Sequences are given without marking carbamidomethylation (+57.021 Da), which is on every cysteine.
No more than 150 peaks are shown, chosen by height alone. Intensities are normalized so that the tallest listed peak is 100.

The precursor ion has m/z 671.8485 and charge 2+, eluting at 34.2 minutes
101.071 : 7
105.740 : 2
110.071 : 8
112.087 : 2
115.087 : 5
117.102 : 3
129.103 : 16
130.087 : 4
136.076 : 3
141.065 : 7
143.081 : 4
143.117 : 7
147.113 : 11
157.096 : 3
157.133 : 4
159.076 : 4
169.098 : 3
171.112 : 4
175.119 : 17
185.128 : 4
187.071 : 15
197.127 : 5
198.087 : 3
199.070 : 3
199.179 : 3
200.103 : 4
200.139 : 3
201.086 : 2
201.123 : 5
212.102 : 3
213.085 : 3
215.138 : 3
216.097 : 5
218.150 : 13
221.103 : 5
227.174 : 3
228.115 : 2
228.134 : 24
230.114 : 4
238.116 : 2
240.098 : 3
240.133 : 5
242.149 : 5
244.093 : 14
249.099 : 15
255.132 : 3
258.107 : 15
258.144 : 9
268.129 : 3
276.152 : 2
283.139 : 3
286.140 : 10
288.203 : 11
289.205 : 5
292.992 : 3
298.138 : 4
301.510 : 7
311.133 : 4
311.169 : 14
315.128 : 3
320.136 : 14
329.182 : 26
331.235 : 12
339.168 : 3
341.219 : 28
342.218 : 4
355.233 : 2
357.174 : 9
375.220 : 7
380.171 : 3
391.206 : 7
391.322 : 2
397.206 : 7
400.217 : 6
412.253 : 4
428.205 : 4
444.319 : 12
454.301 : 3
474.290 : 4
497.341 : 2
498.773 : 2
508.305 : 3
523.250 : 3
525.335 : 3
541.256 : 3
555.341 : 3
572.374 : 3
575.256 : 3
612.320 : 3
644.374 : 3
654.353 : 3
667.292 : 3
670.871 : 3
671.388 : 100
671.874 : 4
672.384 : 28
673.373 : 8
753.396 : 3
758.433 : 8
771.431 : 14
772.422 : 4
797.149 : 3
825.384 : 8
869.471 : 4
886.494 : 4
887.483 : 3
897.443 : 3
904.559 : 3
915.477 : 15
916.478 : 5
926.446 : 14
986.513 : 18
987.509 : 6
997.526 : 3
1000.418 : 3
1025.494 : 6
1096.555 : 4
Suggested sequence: ADAAQQADQLIAK
Probability: 90%
Modifications: none | Molecular formula: C56H95N17O21 | Calculated mass: 1341.6888 Da | Mass error: -4.8 ppm | Bond coverage: 9 of 12 | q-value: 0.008
Peak identities:
  147.113 y1 +K
  218.150 y2 +A
  331.235 y3 +I
  444.319 y4 +L
  572.374 y5 +Q
  758.433 y7 +AD
  886.494 y8 +Q
  187.071 b2 +AD
  258.107 b3 +A
  129.103 y1-H2O
  130.087 y1-NH3
  200.139 y2-H2O
  201.123 y2-NH3
  555.341 y5-NH3
  869.471 y8-NH3
  997.526 y9-NH3
  498.773 y9-H2O 2+
  240.098 b3-H2O
  311.133 b4-H2O
  159.076 a2
  230.114 a3
  101.071 Q immonium

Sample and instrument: The sample was prepared from Streptomyces peucetius subsp. caesius. The enzyme used for digestion was trypsin. MS instrument: Q Exactive HF | fragmentation: HCD.